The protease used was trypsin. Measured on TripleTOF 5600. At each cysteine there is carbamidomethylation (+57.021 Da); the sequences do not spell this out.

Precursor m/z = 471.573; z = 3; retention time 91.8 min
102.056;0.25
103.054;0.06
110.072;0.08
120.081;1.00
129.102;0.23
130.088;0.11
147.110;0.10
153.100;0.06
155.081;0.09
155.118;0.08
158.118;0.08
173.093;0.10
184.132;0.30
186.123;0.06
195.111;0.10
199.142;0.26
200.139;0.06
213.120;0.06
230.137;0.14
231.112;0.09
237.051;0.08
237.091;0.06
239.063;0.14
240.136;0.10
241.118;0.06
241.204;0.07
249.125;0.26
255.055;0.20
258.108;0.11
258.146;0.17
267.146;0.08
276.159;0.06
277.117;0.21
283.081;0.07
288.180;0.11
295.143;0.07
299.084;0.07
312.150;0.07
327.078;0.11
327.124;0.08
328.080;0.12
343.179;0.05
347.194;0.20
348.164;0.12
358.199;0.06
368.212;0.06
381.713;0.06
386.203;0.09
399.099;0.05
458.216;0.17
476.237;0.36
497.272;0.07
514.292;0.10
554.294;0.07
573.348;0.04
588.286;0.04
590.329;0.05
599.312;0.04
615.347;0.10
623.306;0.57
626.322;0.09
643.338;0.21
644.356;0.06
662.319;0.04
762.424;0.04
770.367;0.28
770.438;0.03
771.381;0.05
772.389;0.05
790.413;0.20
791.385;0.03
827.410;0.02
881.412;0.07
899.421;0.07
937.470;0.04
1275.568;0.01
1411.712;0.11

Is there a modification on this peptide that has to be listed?
No, none to report.

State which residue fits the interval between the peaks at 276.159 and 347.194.
Gap of 71.035 observed, consistent with residue mass 71.037 for alanine (A).

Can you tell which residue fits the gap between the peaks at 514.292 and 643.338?
For a gap of 129.046, the match is glutamate (E), with residue mass 129.043.

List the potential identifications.
1. KKGEAEFFEAEK | very high, 99%

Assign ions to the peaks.
276.159 y2; 347.194 y3; 476.237 y4; 623.306 y5; 312.150 y5++; 770.367 y6; 899.421 y7; 129.102 b2++; 514.292 b5; 643.338 b6; 790.413 b7; 937.470 b8; 130.088 y1-NH3; 258.146 y2-H2O; 458.216 y4-H2O; 881.412 y7-H2O; 497.272 b5-NH3; 626.322 b6-NH3; 772.389 b7-H2O; 615.347 a6; 186.123 internal KG; 249.125 internal EF-CO; 258.108 internal GEA; 277.117 internal EF; 295.143 internal FF; 386.203 internal KGEA; 102.056 imm(E); 120.081 imm(F)

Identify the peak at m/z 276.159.
m/z 276.159 is y2: the last 2 residues (EK), charge 1+.

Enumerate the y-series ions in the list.
y2, y3, y4, y5, y6 and y7.